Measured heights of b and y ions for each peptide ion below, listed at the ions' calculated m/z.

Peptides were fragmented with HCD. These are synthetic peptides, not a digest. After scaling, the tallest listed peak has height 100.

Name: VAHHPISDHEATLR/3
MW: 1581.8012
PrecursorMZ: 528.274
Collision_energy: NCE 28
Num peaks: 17
175.119 5 y1
308.172 38 b3
363.698 24 y6^2
445.231 19 b4
460.288 24 y4
464.728 14 y8^2
497.746 10 b9^2
521.270 5 y9^2
562.268 14 b10^2
569.796 100 y10^2
589.330 24 y5
638.326 57 y11^2
706.855 14 y12^2
726.389 5 y6
857.426 10 b8
928.448 10 y8
1138.585 10 y10

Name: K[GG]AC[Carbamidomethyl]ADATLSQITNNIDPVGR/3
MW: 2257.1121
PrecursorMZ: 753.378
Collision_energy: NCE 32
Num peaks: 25
175.119 8 y1
232.140 12 y2
314.182 8 b2
416.685 6 b7^2
428.262 100 y4
473.227 3 b8^2
474.213 5 b3
516.743 6 b9^2
543.289 31 y5
545.250 5 b4
637.314 4 b11^2
656.373 19 y6
660.277 8 b5
687.838 3 b12^2
731.314 12 b6
770.416 20 y7
832.362 32 b7
884.458 33 y8
945.446 15 b8
985.506 73 y9
1032.478 5 b9
1098.590 20 y10
1160.536 12 b10
1273.620 4 b11
1313.681 6 y12

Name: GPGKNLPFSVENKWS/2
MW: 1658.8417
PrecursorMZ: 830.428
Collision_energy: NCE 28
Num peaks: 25
155.081 12 b2
212.103 6 b3
292.129 15 y2
340.198 29 b4
420.224 18 y3
454.241 17 b5
534.267 18 y4
567.325 88 b6
620.820 7 b12^2
663.310 19 y5
684.867 33 b13^2
724.880 6 y12^2
762.378 7 y6
777.907 100 b14^2
801.917 17 y14^2
811.446 20 b8
849.410 11 y7
898.478 12 b9
997.547 29 b10
1093.531 76 y9
1126.589 29 b11
1206.615 15 y10
1240.632 16 b12
1320.658 19 y11
1368.727 9 b13

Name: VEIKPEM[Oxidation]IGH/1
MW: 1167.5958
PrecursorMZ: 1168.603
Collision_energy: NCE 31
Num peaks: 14
213.098 8 y2
229.118 16 b2
326.182 7 y3
342.202 8 b3
473.218 7 y4
567.350 5 b5
602.260 4 y5
696.393 7 b6
699.313 100 y6
827.408 16 y7
843.428 7 b7
940.492 10 y8
956.512 8 b8
1013.534 5 b9

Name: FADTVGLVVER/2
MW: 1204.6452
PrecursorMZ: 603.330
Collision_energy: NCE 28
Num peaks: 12
175.119 6 y1
219.113 25 b2
334.140 19 b3
403.230 6 y3
435.187 5 b4
502.298 17 y4
615.382 4 y5
672.404 100 y6
771.472 30 y7
872.520 18 y8
987.547 56 y9
1058.584 5 y10

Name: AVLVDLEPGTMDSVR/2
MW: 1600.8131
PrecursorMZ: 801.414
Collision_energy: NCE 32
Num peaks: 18
171.113 20 b2
175.119 5 y1
284.197 30 b3
361.219 13 y3
383.265 3 b4
431.708 3 y8^2
476.246 2 y4
498.292 5 b5
607.287 2 y5
611.376 2 b6
708.334 1 y6
765.356 5 y7
862.409 100 y8
991.451 19 y9
1104.535 15 y10
1219.562 30 y11
1318.631 11 y12
1431.715 3 y13

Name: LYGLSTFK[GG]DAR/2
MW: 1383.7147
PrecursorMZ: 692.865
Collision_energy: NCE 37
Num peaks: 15
175.119 13 y1
246.156 65 y2
277.155 32 b2
334.176 47 b3
361.183 10 y3
375.698 2 y5^2
469.738 2 y7^2
603.321 17 y4
636.323 2 y10^2
750.389 25 y5
851.437 35 y6
938.469 100 y7
1051.553 16 y8
1108.575 96 y9
1271.638 13 y10

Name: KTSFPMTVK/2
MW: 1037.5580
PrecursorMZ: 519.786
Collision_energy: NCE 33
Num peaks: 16
147.113 48 y1
230.150 12 b2
246.181 17 y2
288.165 3 y5^2
347.229 23 y3
397.199 3 b7^2
464.250 10 b4
478.269 3 y4
561.303 3 b5
575.322 92 y5
692.344 8 b6
722.391 25 y6
793.391 13 b7
809.423 73 y7
892.460 23 b8
910.470 100 y8

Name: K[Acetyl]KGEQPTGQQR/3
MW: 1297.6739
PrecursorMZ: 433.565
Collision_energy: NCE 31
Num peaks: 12
175.119 13 y1
243.140 3 b4^2
299.208 17 b2
303.178 16 y2
343.683 41 y6^2
356.229 4 b3
431.236 17 y3
485.272 32 b4
488.258 100 y4
589.305 63 y5
613.330 35 b5
686.358 79 y6

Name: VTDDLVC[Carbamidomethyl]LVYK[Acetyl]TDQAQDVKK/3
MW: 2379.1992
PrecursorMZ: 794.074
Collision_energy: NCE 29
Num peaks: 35
147.113 12 y1
201.123 100 b2
275.208 19 y2
316.150 13 b3
374.276 15 y3
431.177 30 b4
466.246 2 y8^2
489.303 16 y4
516.770 2 y9^2
544.261 24 b5
601.822 9 y10^2
617.362 12 y5
643.330 8 b6
683.354 22 y11^2
688.399 17 y6
732.888 25 y12^2
789.430 18 y13^2
803.360 3 b7
816.457 25 y7
869.446 81 y14^2
916.444 10 b8
918.980 52 y15^2
931.484 27 y8
975.522 16 y16^2
1015.513 8 b9
1032.532 65 y9
1033.035 19 y17^2
1090.549 62 y18^2
1141.073 29 y19^2
1202.638 41 y10
1348.682 3 b11
1365.701 82 y11
1464.769 30 y12
1577.853 8 y13
1737.884 11 y14